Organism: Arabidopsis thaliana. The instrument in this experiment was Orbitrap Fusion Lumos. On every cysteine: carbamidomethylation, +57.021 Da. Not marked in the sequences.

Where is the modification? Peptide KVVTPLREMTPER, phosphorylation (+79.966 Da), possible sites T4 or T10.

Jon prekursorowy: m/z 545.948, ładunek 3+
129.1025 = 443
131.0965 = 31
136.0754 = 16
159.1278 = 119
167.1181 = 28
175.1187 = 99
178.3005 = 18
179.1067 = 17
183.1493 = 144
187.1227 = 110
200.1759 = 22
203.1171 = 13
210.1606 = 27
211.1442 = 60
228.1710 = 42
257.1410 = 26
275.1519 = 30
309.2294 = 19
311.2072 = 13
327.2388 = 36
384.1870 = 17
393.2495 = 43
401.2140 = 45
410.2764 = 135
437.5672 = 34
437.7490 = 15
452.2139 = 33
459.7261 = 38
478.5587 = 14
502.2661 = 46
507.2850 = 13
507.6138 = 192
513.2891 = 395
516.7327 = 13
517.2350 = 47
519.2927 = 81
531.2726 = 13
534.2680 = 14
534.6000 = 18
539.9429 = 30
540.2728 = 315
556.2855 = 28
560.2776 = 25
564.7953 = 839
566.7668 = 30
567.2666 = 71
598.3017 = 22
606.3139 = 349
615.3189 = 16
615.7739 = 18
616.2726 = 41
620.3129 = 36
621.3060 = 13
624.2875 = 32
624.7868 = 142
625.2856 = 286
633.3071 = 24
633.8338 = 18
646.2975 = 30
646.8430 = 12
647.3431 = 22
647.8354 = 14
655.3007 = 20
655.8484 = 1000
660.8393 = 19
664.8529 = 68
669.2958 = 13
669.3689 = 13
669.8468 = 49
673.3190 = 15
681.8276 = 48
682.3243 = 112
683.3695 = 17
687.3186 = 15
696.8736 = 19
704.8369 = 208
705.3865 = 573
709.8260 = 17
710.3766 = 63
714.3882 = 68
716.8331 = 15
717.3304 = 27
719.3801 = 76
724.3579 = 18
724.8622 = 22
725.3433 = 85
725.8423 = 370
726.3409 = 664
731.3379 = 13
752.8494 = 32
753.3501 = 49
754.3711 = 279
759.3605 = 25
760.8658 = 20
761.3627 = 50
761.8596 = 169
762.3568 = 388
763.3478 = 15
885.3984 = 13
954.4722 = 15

Modified at T4: KVVT(ph)PLREMTPER. T4 fits y7++ at 459.7261, y4 at 502.2661 and y9++ at 564.7953; the alternative, T10, fails to.

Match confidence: confident
Peak assignments:
m/z 175.12: y1
m/z 200.18: a2
m/z 210.16: b2-H2O
m/z 211.14: b2-NH3
m/z 228.17: b2
m/z 309.23: b3-H2O
m/z 327.24: b3
m/z 384.19: y3-NH3
m/z 401.21: y3
m/z 410.28: b4-H3PO4
m/z 437.75: b7++
m/z 459.73: y7++
m/z 502.27: y4
m/z 513.29: p-H3PO4+++
m/z 539.94: p-H2O+++
m/z 540.27: p-NH3+++
m/z 556.29: y9-NH3++
m/z 564.80: y9++
m/z 606.31: y10-H3PO4++
m/z 616.27: y5-NH3
m/z 633.31: y5
m/z 646.30: y10-H2O++
m/z 655.30: y10++
m/z 655.85: y11-H3PO4++
m/z 704.84: y11++
m/z 705.39: y12-H3PO4++
m/z 754.37: y12++